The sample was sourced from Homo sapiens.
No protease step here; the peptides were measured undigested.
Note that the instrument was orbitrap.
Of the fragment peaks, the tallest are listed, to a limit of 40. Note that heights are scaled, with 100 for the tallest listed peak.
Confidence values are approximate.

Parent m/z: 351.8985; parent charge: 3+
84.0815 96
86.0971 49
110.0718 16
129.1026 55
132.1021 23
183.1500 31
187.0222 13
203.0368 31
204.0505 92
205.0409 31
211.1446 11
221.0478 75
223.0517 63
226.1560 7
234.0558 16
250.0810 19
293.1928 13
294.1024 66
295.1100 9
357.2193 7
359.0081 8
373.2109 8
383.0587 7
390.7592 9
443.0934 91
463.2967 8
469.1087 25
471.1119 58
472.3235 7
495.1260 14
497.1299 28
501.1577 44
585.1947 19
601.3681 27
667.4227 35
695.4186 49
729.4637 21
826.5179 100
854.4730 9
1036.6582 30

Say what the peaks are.
  132.1021 y1
  472.3235 y4
  601.3681 y5
  729.4637 y6
  826.5179 y7
  463.2967 y8²⁺
  211.1446 b2-NH3
  84.0815 K-NH3 immonium
  86.0971 L/I immonium

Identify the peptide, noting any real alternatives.
* KVPKERLAL (0.99)